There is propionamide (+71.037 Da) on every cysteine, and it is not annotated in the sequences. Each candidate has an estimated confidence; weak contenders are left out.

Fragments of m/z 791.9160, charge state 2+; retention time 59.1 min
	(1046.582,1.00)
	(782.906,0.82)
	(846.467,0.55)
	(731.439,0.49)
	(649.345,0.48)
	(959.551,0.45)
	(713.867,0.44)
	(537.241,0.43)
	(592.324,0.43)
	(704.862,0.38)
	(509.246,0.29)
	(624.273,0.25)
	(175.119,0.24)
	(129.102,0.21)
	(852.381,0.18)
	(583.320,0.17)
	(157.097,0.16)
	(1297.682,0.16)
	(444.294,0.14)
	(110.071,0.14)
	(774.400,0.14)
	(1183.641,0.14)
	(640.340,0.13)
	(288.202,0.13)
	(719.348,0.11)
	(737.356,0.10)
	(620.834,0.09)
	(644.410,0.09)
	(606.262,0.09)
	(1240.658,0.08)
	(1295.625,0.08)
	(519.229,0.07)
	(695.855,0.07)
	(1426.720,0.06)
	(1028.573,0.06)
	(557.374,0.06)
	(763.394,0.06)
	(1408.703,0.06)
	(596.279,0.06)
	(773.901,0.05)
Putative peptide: GVEGGHSIDSSLGVLR
Probability correct: 99%
Other contenders: none
Modified residues: none; Calculated mass: 1581.8111 Da; Precursor mass error: +4.0 ppm; Explained intensity: 98%; Bonds covered: 14 of 15; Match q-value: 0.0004; From protein: Dipeptidase 1 (DPEP1, Q3SZM7); Residues: 139-154; Cleavage: one end was not made by the enzyme; Residues the ladder does not order: G13-V14
Ion assignments:
imm H: 110.071
a2: 129.102
b2: 157.097
y1: 175.119
y2: 288.202
y4: 444.294
a6: 509.246
b6-18: 519.229
b6: 537.241
y5: 557.374
y11-18^2: 583.320
y11^2: 592.324
a7: 596.279
b7-18: 606.262
y12^2: 620.834
b7: 624.273
y13-18^2: 640.340
y6: 644.410
y13^2: 649.345
b15-18^2: 695.855
b15^2: 704.862
y14^2: 713.867
b8-18: 719.348
y7: 731.439
b8: 737.356
y15^2: 763.394
precursor-18^2: 782.906
y8: 846.467
b9: 852.381
y9: 959.551
y10-18: 1028.573
y10: 1046.582
y11: 1183.641
y12: 1240.658
b14: 1295.625
y13: 1297.682
b15: 1408.703
y14: 1426.720

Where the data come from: The sample was obtained from Bos taurus. Recorded for this sample: strain: German Holstein; material: kidney cortex and medulla; medium: total mixed ration, 15% crude protein. The peptides result from digestion with trypsin. MS/MS acquired on Q Exactive HF.